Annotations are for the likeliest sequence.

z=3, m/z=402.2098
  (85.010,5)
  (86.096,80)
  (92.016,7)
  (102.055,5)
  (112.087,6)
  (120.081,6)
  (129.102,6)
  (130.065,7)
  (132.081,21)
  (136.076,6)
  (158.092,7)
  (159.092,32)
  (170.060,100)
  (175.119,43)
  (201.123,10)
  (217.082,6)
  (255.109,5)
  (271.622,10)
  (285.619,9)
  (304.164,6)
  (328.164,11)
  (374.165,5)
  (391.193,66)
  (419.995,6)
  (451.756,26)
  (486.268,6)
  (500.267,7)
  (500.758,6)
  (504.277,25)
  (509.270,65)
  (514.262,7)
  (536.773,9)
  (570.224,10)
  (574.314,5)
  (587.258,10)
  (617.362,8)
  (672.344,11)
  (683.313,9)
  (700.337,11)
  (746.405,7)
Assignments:
175.12: y1 +R
304.16: y2 +E
391.19: y3 +S
504.28: y4 +I
617.36: y5 +L
746.41: y6 +E
451.76: y7++ +R
509.27: y8++ +D
587.26: b4
700.34: b5 +L
158.09: y1-NH3
374.17: y3-NH3
486.27: y4-H2O
500.27: y8-H2O++
500.76: y8-NH3++
285.62: b4-NH3++
683.31: b5-NH3
672.34: a5
201.12: IS internal
217.08: SE internal
514.26: DREL internal
86.10: Imm-L/I
102.06: Imm-E
112.09: Imm-R-NH3
159.09: Imm-W
Possible identities:
* WDRELISER picked at isotope +1 | fairly confident, 90%
Modified residues: none
Elemental formula: C52H82N16O17
Intensity explained: 69%
Bonds covered: 8 of 8

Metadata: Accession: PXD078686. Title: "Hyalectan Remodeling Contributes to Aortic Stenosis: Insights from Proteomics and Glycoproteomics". The sample material stems from Homo sapiens. Proteolytic enzyme: trypsin. Acquisition: HCD on Q Exactive HF.